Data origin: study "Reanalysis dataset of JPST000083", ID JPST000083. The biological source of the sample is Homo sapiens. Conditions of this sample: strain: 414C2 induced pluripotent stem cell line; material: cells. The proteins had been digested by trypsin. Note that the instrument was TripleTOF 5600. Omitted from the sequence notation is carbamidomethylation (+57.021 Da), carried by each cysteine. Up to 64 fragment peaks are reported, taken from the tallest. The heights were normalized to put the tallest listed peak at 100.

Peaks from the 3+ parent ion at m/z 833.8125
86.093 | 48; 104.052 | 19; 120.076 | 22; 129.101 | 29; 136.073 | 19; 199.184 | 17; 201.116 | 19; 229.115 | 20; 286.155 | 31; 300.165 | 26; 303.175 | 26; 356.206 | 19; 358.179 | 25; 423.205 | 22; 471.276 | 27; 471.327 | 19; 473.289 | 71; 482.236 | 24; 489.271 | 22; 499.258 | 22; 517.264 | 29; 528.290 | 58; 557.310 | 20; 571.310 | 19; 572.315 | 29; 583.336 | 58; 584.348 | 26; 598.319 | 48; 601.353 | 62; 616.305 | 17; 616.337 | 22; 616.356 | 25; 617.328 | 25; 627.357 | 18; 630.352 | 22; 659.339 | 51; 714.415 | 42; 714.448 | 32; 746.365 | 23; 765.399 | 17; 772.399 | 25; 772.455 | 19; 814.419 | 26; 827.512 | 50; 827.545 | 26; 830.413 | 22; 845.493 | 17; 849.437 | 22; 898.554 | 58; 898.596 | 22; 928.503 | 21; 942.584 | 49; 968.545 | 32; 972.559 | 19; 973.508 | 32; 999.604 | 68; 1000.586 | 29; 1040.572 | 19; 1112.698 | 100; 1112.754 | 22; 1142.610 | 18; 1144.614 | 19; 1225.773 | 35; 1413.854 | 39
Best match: QTSSLVPPYLGMILTALLQGLAGR
Assignment confidence: 0.99
Elemental formula: C113H191N29O32S | Backbone bonds with an ion: 14 of 23 | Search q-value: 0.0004 | Protein match: Proteasome adapter and scaffold protein ECM29 (ECPAS, Q5VYK3) | Residues whose order the peaks leave open: Q1-L5, G11-M12, G20-L21, A22-R24
Peak annotations:
  303.175 y3 +AGR
  473.289 y5 +GL
  601.353 y6 +Q
  714.415 y7 +L
  827.512 y8 +L
  898.554 y9 +A
  999.604 y10 +T
  1112.698 y11 +L
  1225.773 y12 +I
  1413.854 y14 +GM
  845.493 y16^2 +YL
  517.264 b5
  616.337 b6 +V
  973.508 b9 +PPY
  286.155 y3-17
  499.258 b5-18
  598.319 b6-18
  489.271 a5
  358.179 int. PPY
  528.290 int. PPYLG
  104.052 immonium M